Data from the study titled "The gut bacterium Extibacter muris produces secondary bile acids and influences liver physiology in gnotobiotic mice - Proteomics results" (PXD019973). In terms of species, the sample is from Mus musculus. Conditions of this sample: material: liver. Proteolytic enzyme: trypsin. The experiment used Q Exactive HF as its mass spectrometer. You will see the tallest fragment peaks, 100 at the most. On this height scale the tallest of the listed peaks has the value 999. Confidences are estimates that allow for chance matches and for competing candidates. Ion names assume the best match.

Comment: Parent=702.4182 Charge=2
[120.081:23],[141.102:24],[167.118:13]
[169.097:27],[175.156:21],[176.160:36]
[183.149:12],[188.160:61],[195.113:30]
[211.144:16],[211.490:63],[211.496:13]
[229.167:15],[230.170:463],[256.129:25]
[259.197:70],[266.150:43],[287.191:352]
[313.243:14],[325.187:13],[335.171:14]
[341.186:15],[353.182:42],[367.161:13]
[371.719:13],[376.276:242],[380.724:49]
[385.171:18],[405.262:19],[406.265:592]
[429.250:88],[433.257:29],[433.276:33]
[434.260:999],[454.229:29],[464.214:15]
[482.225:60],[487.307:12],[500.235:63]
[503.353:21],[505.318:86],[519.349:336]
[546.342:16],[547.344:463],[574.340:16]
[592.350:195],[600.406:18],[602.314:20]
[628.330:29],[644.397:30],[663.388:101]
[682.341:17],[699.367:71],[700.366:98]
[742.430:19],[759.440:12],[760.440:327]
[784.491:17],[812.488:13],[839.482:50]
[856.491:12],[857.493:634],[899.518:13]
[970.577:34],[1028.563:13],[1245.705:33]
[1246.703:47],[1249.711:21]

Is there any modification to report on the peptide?
Yes, modified as follows: a TMT 6/10/11-plex tag on the N-terminus and a TMT 6/10/11-plex tag on K9.

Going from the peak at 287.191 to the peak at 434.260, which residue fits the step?
The two peaks differ by 147.069; this matches phenylalanine (F), residue mass 147.068.

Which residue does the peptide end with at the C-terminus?
The residue is lysine (K).

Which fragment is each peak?
376.276 (y1), 505.318 (y2), 592.350 (y3), 663.388 (y4), 760.440 (y5), 380.724 (y5^2+), 857.493 (y6), 429.250 (y6^2+), 970.577 (y7), 287.191 (b1), 434.260 (b2), 547.344 (b3), 644.397 (b4), 812.488 (b6), 899.518 (b7), 1028.563 (b8), 487.307 (y2-H2O), 574.340 (y3-H2O), 742.430 (y5-H2O), 371.719 (y5-H2O^2+), 839.482 (y6-H2O), 259.197 (a1), 406.265 (a2), 519.349 (a3), 784.491 (a6), 141.102 (int. PA-CO), 167.118 (int. PP-CO), 169.097 (int. PA), 183.149 (int. LP-CO), 195.113 (int. PP), 211.144 (int. LP), 256.129 (int. PAS), 266.150 (int. PPA), 353.182 (int. PPAS), 385.171 (int. PASE), 482.225 (int. PPASE), 120.081 (F immonium), 230.170 (tag ion)

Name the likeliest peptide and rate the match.
[TMT6plex]-GFLPPASEK[TMT6plex] (very high, 99%)

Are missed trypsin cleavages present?
No.

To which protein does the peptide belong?
Betaine--homocysteine S-methyltransferase 1 (Bhmt, O35490), residues 319 to 327 (not unique: other genes encoding it, 1).